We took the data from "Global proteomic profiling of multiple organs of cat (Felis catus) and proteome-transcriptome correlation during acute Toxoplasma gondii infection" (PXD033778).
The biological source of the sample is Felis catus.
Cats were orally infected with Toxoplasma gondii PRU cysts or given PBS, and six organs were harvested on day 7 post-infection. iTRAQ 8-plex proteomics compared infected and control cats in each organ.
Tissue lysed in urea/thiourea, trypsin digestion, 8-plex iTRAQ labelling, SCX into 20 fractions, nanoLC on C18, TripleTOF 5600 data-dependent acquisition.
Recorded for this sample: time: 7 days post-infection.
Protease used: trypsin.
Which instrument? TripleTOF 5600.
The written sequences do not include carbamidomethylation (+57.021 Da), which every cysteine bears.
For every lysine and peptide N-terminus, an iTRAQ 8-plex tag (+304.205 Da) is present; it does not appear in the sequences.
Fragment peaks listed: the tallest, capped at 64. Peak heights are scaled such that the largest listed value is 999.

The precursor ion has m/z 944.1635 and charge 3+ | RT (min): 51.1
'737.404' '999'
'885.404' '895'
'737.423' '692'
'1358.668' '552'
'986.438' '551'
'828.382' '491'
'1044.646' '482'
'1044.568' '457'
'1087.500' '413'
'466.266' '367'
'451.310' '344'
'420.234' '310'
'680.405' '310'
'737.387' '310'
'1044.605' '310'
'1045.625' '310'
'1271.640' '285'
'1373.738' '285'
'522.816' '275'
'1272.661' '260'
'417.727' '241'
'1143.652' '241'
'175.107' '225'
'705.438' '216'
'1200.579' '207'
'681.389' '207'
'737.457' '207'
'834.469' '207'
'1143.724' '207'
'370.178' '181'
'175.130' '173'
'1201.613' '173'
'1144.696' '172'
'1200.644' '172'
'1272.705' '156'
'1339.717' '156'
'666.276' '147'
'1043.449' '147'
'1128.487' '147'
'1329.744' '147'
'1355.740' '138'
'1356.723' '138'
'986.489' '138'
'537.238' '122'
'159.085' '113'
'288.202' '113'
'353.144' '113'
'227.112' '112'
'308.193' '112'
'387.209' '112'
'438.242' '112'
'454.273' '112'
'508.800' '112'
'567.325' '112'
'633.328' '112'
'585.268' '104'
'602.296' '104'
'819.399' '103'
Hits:
1. DFLGPPLVETVSALTTGPENTPDR - 0.99
Theoretical neutral mass: 2829.4703 Da; Precursor mass error: -0.6 ppm; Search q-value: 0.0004; Neutral mass: 2829.469 Da; Residues the ladder does not order: F2-L3, P6-L7, P18-E19, N20-R24
Fragment ions: 370.178 = y3-NH3; 420.234 = b1; 585.268 = y5-NH3; 602.296 = y5; 680.405 = b3; 737.423 = b4; 828.382 = y7; 834.469 = b5; 885.404 = y8; 986.438 = y9; 1044.605 = b7; 1087.500 = y10; 1143.652 = b8; 1200.579 = y11; 1271.640 = y12; 1272.705 = b9; 1355.740 = b10-H2O; 1358.668 = y13; 1373.738 = b10